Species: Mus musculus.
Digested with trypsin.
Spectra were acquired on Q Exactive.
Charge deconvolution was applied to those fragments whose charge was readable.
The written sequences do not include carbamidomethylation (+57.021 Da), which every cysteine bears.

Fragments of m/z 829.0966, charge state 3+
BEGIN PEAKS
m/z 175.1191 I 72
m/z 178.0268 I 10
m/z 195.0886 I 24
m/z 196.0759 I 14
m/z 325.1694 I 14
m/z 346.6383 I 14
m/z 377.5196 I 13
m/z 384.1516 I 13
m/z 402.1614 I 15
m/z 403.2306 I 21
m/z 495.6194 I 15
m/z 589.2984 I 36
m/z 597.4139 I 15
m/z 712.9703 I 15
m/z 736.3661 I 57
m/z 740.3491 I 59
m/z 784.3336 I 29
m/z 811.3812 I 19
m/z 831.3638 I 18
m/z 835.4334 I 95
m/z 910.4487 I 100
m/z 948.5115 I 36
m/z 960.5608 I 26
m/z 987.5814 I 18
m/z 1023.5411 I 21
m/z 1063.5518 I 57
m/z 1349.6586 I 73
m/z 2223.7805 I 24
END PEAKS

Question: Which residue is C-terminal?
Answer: Arginine, symbol R.

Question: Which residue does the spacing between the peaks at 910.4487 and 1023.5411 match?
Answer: Delta = 113.0924; match: leucine or isoleucine (L/I) (residue mass 113.0841).

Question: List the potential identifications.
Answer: GHM(ox)LADVVAIIGTQDIVFGEIDR (high)

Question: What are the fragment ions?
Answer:
ion	m/z
y1+	175.1191
b2+	195.0886
int GTQD	402.1614
y3+	403.2306
y5+	589.2984
y6+	736.3661
b7+	740.3491
y7+	835.4334
b9+	910.4487
y8+	948.5115
b10+	1023.5411
y9+	1063.5518
y12+	1349.6586

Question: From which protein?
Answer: NADH dehydrogenase [ubiquinone] iron-sulfur protein 2, mitochondrial (Ndufs2, Q91WD5), residues 441 to 463.

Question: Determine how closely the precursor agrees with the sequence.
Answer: The expected m/z is 829.0967, making the error -0.1 ppm.

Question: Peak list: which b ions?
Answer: b2, b7, b9 and b10.